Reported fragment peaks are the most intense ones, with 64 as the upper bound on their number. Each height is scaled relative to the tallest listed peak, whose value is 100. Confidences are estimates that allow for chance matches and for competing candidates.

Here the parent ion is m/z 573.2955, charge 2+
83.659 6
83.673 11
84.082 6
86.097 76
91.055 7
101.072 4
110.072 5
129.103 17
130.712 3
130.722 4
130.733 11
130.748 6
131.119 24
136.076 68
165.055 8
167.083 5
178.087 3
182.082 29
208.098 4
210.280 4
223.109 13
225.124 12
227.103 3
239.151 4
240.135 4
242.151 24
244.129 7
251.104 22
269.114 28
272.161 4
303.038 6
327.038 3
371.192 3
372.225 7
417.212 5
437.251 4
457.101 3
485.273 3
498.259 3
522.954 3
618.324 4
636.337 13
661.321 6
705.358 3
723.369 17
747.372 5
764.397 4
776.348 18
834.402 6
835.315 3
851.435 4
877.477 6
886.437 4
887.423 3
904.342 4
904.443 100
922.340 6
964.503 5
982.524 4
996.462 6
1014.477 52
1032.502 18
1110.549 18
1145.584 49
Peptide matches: {"IQKDKTYSY": "99%"}
Modifications: none; Error: +0.0 ppm; Share of listed intensity explained: 60%; Backbone bonds with an ion: 6 of 8; Organism: Homo sapiens; Measured neutral mass: 1144.576 Da; Stretches of unproven order: K5-Y7
Ions assigned:
84.082  immonium K-NH3
86.097  immonium L/I
101.072  immonium Q
136.076  immonium Y
182.082  y1
225.124  b2-NH3
242.151  b2
244.129  int(KD)
251.104  y2-H2O
269.114  y2
372.225  int(KDK)
485.273  b4
661.321  y5
776.348  y6
877.477  b7
886.437  y7-H2O
887.423  y7-NH3
904.443  y7
1032.502  y8
1145.584  prec

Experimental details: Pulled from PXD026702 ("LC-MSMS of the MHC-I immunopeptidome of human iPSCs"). Organism: Homo sapiens. The analysis was done without digesting the sample with a protease. Data were collected on Q Exactive HF.